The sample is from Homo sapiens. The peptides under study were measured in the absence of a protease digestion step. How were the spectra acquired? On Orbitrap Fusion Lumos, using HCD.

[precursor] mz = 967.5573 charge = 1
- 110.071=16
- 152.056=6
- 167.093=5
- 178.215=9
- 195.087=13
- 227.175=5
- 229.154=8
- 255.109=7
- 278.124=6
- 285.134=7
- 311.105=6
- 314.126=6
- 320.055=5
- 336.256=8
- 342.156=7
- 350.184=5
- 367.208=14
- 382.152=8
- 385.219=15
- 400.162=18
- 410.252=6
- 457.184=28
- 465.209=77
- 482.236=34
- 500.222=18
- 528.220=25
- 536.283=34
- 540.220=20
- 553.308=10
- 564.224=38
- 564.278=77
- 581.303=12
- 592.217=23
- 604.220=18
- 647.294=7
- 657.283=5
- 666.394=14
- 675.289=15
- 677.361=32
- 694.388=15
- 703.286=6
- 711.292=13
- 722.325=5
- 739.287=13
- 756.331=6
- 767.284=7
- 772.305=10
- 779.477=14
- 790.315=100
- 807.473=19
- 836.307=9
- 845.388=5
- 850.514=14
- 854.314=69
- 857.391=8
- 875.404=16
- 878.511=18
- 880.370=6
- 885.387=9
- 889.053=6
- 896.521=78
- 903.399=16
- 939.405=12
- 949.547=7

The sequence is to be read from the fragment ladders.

Charge 1+ and m/z 967.5573 put the neutral mass of the precursor at 966.550 Da.

b series | from N-terminus | start H+ (1.007):
b ion 367.208: +366.201 = a gap, not read here
b ion 482.236: +115.028 = D
b ion 581.303: +99.067 = V
b ion 694.388: +113.085 = L/I
b ion 807.473: +113.085 = L/I
b ion 878.511: +71.038 = A
Subtracting water and the last b ion from MH+: 71.04 = A

These steps get as far as {366.201}DVLLAA, leaving the gaps open. Mass does not tell L from I, so L stands for either.

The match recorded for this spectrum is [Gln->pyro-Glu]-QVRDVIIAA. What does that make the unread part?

[Gln->pyro-Glu]-QVR accounts for the 366.201 gap (calc. 366.202).
Total: 966.550 Da calculated, 966.550 Da from the precursor.

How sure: 0.99
Explained peaks: 367.21 b3; 482.24 b4; 581.30 b5; 694.39 b6; 807.47 b7; 878.51 b8; 465.21 b4-NH3; 564.28 b5-NH3; 677.36 b6-NH3; 553.31 a5; 666.39 a6; 779.48 a7; 850.51 a8; 949.55 precursor-H2O